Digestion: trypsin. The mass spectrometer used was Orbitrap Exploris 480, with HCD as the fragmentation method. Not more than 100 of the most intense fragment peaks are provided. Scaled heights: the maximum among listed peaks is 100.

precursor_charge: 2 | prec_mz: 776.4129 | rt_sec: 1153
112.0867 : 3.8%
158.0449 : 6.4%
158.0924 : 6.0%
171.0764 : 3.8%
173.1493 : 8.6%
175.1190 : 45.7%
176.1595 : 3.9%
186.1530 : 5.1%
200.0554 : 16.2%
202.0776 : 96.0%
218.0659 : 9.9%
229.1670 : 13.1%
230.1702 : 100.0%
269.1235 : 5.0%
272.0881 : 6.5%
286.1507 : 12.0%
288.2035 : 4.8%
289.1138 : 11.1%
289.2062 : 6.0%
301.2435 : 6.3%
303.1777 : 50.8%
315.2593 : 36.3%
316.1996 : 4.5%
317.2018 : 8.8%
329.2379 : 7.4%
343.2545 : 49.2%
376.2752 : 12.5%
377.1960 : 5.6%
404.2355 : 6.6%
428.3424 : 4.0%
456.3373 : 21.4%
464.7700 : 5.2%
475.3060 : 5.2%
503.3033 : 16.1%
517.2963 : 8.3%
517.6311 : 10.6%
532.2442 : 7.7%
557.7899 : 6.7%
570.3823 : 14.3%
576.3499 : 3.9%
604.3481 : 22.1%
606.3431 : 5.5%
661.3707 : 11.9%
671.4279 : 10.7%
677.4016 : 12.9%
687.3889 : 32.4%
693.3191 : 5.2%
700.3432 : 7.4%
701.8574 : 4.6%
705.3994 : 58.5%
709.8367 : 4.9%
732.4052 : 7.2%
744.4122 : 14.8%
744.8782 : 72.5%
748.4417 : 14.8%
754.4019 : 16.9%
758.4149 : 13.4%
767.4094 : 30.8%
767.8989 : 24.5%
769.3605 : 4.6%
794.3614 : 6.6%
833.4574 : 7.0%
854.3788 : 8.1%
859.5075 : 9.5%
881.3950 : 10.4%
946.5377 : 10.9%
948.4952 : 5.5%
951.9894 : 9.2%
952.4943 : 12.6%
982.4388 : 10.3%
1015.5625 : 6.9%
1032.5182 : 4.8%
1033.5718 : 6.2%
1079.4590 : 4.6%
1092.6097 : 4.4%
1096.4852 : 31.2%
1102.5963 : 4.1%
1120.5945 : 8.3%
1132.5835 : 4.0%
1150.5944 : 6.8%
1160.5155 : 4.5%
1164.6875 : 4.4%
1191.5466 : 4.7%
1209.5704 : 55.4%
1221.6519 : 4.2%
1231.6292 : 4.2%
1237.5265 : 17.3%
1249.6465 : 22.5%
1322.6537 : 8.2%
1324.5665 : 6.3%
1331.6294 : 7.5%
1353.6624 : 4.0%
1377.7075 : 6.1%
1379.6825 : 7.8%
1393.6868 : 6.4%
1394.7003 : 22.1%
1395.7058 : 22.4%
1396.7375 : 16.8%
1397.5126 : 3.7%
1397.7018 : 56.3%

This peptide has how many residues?
12 amino acid residues.

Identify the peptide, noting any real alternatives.
[TMT6plex]-ILNTSTSSSEQR
Reliability: 99%
Other possibilities: none close

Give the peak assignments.
ion	m/z
whole tag	230.1702
y11	1209.5704
y2	303.1777
b1	343.2545
y1	175.1190
a1	315.2593
y10	1096.4852
precursor-H2O++	767.4094
precursor-NH3++	767.8989
b10	1249.6465
b2	456.3373
b3	570.3823
y2-NH3	286.1507
b7	946.5377
b4	671.4279
y8	881.3950
y9	982.4388
b6	859.5075
b9	1120.5945
b8-H2O	1015.5625
y7	794.3614
b8	1033.5718
b11	1377.7075
y1-NH3	158.0924
y6	693.3191
y10-NH3	1079.4590
a9	1092.6097
a10	1221.6519
b10-H2O	1231.6292
b9-H2O	1102.5963
a2	428.3424
imm R-NH3	112.0867

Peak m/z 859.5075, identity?
Ion: b6. m/z: 859.5075. Corresponds to the first 6 residues (ILNTST), charge 1+.

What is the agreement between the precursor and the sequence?
From the calculated m/z, 776.4124, an error of +0.6 ppm follows.

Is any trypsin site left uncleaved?
None present.